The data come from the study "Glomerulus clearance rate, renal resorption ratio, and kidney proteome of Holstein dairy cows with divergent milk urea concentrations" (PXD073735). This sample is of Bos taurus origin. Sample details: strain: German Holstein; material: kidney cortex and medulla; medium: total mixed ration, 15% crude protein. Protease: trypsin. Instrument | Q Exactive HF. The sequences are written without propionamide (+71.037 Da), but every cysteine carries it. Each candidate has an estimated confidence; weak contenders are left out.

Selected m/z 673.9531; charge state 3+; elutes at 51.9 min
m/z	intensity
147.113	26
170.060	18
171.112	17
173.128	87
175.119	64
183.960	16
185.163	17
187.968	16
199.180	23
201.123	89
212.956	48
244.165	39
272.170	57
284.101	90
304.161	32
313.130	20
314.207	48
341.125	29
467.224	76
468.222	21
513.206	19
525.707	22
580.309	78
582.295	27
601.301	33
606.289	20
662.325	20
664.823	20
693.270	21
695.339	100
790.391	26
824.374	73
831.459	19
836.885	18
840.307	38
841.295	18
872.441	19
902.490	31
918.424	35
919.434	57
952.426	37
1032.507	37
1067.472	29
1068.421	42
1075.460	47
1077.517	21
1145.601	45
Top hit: WNGN[-17.0265]THM[+15.9949]IDQEDLYER
Match probability: 0.55
Runners-up: WN[-17.0265]GNTHM[+15.9949]IDQEDLYER [0.15]; something else [0.30]
Measured neutral mass: 2018.837 Da
Ion assignments (best match): 175.119 [y1]; 284.101 [b2-NH3]; 304.161 [y2]; 341.125 [b3-NH3]; 467.224 [y3]; 525.707 [b9-H2O^2]; 580.309 [y4]; 693.270 [b6]; 695.339 [y5]; 824.374 [y6]; 840.307 [b7]; 1067.472 [y8]; 1068.421 [b9]